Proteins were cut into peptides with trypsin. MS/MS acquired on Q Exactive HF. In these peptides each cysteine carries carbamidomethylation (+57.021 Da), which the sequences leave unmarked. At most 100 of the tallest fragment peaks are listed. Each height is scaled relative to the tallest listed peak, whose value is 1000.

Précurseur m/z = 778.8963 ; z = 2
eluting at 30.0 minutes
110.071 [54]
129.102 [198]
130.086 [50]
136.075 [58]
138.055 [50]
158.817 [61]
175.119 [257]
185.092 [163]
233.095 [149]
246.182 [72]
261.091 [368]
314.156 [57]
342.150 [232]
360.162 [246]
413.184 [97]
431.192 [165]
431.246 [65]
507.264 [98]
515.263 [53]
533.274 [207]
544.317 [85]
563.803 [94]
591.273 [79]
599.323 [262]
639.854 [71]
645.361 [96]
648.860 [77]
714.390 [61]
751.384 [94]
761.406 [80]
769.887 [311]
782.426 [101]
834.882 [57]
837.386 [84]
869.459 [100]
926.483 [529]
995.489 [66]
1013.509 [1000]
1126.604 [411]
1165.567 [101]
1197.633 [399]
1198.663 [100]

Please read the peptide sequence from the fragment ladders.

The precursor's neutral mass is 1555.778 Da, given m/z 778.8963 and charge 2+.

y series, C-terminal residue first, counted from water plus a proton (19.018):
y1 175.119: +156.101 = R
y 544.317: +369.198 = unidentified residues
y 645.361: +101.044 = T
y 782.426: +137.065 = H
y 869.459: +87.033 = S
y 926.483: +57.024 = G
y 1013.509: +87.026 = S
y 1126.604: +113.095 = L/I
y 1197.633: +71.029 = A
Taking the last y ion from MH+ leaves 359.15 = unidentified residues

b series from the N-terminal end, starting value H+ (1.007):
b2 261.091: +260.084 = a gap that could be E + M
b3 360.162: +99.071 = V
b4 431.192: +71.030 = A

What the steps support is {260.084}VALSGSHT{369.198}R; they leave the rest open. L = Leu or Ile.

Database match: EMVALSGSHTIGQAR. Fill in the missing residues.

260.084 = EM (calculated 260.083)
369.198 = IGQA (calculated 369.201)
Whole peptide: calculated 1555.778 Da, measured 1555.778.

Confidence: 99%
Fragment annotation:
175.119  y1
544.317  y5
645.361  y6
782.426  y7
869.459  y8
926.483  y9
1013.509  y10
507.264  y10(2+)
1126.604  y11
563.803  y11(2+)
1197.633  y12
599.323  y12(2+)
648.860  y13(2+)
261.091  b2
360.162  b3
431.192  b4
995.489  y10-H2O
639.854  y13-H2O(2+)
342.150  b3-H2O
413.184  b4-H2O
1165.567  b12-H2O
233.095  a2
769.887  p-H2O(2+)
110.071  H immonium